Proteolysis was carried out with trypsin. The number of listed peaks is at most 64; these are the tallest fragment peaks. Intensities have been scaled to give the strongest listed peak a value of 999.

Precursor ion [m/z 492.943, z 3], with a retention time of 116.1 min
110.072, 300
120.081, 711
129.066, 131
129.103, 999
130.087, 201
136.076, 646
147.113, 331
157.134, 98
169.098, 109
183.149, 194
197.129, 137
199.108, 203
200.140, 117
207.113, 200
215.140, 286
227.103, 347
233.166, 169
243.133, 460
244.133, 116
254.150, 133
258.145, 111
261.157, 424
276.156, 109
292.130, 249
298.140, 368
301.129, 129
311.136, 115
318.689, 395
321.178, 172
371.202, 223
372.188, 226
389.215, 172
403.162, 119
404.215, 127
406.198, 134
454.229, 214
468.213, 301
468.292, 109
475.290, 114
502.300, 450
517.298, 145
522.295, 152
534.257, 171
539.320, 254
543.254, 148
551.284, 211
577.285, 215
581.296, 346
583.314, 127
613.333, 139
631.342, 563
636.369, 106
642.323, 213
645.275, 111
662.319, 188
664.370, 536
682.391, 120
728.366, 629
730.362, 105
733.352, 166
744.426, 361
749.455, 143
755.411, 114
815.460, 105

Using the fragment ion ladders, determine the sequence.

The uncharged mass of the precursor at m/z 492.943 (3+) is 1475.807 Da.

Starting from water plus a proton (19.018), the y series reads from the C-terminus:
y1 147.113: +128.095 = K
y3 321.178: +174.065 = a mass that would fit S + S
y4 468.213: +147.035 = M(+15.99)
y5 581.296: +113.083 = L/I
y6 728.366: +147.070 = F
Difference between MH+ and the last y ion: 748.45 = a gap that this step does not resolve

The b-ion series, read from the N-terminus, with a start of 1.007 (one proton):
b? 539.320: +538.313 = a gap that this step does not resolve
b? 636.369: +97.049 = P
b? 749.455: +113.086 = L/I

Reading, N- to C-terminus: <538.313>PLFLM[Oxidation]<174.065>K (unresolved stretches are given as masses). Mass does not tell L from I, so L stands for either.

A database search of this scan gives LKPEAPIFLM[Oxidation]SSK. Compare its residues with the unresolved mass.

The gap of 538.313 is LKPEA, calculated 538.311.
The gap of 174.065 is SS, calculated 174.064.
Its calculated mass is 1475.806 Da, and the precursor gives 1475.807.

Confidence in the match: high
Annotated peaks: 120.08 imm(F); 129.10 y1-H2O; 130.09 y1-NH3; 147.11 y1; 261.16 b5-H2O²⁺; 298.14 PEA internal; 318.69 b6²⁺; 321.18 y3; 404.22 y4-CH4SO; 468.21 y4; 517.30 y5-CH4SO; 522.30 b5-NH3; 539.32 b5; 581.30 y5; 613.33 b11-H2O²⁺; 636.37 b6; 664.37 y6-CH4SO; 728.37 y6; 749.46 b7
Likely interfering peptide: LEYQQALEIQNK, charge 3, m/z 492.93; its peaks: 243.13 b2; 389.22 y3; 406.20 b3; 502.30 y4; 534.26 b4; 631.34 y5; 662.32 b5; 733.35 b6; 744.43 y6; 815.46 y7